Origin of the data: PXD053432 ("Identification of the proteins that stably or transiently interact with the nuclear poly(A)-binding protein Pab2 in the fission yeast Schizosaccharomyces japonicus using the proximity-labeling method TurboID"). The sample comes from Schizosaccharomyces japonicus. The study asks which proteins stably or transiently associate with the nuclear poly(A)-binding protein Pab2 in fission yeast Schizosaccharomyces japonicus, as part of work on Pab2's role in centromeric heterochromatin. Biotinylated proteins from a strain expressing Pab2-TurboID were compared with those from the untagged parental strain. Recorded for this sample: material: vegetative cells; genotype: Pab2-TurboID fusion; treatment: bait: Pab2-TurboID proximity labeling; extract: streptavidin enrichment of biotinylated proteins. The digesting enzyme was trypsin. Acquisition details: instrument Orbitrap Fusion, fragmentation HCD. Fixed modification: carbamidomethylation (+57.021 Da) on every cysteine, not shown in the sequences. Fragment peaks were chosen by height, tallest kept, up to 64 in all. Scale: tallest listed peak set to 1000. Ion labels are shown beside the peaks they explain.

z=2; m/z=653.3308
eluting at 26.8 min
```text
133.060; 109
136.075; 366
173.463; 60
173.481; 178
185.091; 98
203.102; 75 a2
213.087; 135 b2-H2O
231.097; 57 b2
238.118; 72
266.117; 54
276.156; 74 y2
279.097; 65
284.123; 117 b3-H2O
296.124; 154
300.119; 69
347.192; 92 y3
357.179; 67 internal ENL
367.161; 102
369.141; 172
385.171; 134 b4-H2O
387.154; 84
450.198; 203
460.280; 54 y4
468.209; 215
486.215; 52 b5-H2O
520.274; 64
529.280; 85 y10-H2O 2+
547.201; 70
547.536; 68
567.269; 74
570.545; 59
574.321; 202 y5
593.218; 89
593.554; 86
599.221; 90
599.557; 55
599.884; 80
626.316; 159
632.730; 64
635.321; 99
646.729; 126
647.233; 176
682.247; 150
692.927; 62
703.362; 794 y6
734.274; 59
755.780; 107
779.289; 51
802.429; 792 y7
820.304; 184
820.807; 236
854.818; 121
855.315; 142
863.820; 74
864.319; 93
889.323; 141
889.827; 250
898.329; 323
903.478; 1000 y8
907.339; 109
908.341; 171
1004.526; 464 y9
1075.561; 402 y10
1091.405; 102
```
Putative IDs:
#1 ETATTVENLAEK, confident
Theoretical neutral mass: 1304.6460 Da
Share of listed intensity explained: 44%
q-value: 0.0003